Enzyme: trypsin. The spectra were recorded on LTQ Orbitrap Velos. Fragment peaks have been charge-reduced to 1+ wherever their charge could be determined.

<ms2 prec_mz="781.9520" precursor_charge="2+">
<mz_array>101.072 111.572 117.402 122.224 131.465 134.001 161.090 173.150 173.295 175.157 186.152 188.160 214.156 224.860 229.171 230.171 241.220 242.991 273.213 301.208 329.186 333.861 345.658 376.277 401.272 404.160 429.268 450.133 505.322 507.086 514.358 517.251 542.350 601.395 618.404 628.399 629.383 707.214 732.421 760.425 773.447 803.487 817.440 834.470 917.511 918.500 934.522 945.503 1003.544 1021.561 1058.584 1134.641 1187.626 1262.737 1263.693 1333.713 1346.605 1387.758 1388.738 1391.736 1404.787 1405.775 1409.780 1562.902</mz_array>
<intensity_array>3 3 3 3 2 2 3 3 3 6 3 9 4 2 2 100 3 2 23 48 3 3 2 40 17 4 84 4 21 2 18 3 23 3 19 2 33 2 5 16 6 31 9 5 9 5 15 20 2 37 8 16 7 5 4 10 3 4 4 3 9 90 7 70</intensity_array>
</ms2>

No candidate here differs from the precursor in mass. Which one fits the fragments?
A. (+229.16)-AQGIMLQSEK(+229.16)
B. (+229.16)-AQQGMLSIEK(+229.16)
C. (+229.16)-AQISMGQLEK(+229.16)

Option C.

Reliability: secure, 99%
Marked peaks: 101.072 is Imm-Q; 230.171 is intact tag; 273.213 is a1; 301.208 is b1; 376.277 is y1; 401.272 is a2; 404.160 is int SMGQ; 429.268 is b2; 505.322 is y2; 514.358 is a3; 542.350 is b3; 618.404 is y3; 629.383 is b4; 760.425 is b5; 773.447 is p-NH3 2+; 803.487 is y5; 817.440 is b6; 917.511 is a7; 934.522 is y6; 945.503 is b7; 1003.544 is y7-H2O; 1021.561 is y7; 1058.584 is b8; 1134.641 is y8; 1187.626 is b9; 1562.902 is p